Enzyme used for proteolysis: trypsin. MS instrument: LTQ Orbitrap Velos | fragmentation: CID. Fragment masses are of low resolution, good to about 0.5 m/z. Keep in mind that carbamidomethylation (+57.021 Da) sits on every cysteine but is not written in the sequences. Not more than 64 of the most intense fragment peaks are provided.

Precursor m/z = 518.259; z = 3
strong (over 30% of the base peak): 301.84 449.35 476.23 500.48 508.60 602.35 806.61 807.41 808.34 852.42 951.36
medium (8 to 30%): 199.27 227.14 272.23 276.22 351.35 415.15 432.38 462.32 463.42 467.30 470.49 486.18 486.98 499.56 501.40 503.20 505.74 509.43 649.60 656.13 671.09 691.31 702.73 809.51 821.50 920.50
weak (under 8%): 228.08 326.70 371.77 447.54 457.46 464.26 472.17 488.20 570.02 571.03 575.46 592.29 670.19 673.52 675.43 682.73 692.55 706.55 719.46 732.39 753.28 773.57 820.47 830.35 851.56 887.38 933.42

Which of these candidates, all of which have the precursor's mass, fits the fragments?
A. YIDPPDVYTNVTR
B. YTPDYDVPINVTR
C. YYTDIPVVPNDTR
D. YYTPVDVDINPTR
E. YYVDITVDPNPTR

The peptide is YYTDIPVVPNDTR (C). Series b and y, matched ions: 3 for A, 5 for B, 11 for C, 3 for D and 3 for E.

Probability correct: 0.99
Marked peaks:
  276.22 y2
  602.35 y5
  301.84 y5++
  351.35 y6++
  449.35 y8++
  505.74 y9++
  272.23 b4++
  656.13 b5
  753.28 b6
  852.42 b7
  951.36 b8
  476.23 b8++
  467.30 b8-H2O++